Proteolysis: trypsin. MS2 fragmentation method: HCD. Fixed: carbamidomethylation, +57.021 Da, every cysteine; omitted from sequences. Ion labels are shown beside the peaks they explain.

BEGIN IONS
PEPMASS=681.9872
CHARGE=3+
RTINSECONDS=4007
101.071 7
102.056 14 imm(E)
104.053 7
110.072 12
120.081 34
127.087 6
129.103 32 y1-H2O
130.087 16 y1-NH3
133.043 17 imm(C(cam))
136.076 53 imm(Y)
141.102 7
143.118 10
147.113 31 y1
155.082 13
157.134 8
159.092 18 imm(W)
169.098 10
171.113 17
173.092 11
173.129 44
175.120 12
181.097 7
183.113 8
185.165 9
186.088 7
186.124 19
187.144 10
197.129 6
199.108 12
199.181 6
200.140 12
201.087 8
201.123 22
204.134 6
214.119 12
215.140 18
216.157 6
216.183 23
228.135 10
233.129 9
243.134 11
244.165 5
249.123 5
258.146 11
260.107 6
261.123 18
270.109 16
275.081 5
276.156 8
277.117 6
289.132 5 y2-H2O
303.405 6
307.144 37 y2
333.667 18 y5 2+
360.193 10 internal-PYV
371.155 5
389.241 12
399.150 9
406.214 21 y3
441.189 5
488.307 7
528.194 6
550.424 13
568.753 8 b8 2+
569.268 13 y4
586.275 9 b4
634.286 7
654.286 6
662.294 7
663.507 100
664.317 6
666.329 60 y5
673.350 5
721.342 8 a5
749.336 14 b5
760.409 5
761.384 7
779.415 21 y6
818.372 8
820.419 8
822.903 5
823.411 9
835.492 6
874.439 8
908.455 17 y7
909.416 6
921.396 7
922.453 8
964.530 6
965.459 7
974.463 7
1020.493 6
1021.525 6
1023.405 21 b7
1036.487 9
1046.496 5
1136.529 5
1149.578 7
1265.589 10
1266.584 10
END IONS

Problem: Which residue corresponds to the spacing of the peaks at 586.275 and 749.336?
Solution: Peak-to-peak difference 163.061; matches tyrosine (Y), residue mass 163.063.

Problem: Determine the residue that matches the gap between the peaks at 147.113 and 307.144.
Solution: They sit 160.031 apart, and that matches cysteine (C) with carbamidomethylation (residue mass 160.031).

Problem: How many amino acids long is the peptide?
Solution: It has 15 residues.

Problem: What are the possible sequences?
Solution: WRENYCNLELPYVCK [confident, 99%]

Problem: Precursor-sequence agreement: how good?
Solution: The calculated value is m/z 681.9854, and the resulting error is +2.7 ppm.

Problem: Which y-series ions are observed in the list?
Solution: y1, y2, y3, y4, y5, y6 and y7.

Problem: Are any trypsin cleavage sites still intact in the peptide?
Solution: 1, located after R2.